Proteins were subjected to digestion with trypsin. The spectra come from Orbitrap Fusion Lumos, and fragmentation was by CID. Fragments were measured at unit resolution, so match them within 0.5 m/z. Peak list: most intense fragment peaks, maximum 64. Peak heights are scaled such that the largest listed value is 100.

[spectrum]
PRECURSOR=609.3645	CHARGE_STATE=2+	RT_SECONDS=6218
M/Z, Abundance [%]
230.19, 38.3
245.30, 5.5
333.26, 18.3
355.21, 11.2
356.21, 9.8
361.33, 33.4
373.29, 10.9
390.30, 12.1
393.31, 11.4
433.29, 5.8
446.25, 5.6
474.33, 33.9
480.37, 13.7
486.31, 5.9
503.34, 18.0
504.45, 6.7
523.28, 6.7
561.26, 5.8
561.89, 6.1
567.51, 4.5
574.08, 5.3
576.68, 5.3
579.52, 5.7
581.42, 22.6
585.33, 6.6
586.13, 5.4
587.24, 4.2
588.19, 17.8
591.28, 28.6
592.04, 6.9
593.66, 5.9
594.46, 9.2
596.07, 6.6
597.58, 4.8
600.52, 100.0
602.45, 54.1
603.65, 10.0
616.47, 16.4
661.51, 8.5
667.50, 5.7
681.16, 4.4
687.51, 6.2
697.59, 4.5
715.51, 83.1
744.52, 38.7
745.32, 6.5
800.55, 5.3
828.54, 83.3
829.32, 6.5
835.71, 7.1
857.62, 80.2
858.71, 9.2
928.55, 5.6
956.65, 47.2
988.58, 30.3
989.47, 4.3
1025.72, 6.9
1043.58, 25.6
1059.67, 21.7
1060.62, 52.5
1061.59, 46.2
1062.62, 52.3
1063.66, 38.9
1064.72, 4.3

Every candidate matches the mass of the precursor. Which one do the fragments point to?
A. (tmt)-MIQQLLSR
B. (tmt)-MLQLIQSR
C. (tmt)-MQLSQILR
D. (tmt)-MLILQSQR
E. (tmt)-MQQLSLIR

B - (tmt)-MLQLIQSR.

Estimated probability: 99%
Ion assignments: 245.30 y2-NH3 | 333.26 a1 | 361.33 b1 | 390.30 y3 | 474.33 b2 | 486.31 y4-NH3 | 503.34 y4 | 504.45 y4 M+1 | 585.33 b3-NH3 | 600.52 precursor-H2O²⁺ | 602.45 b3 | 603.65 b3 M+1 | 616.47 y5 | 687.51 a4 | 697.59 b4-H2O | 715.51 b4 | 744.52 y6 | 828.54 b5 | 857.62 y7 | 858.71 y7 M+1 | 956.65 b6 | 1025.72 b7-H2O | 1043.58 b7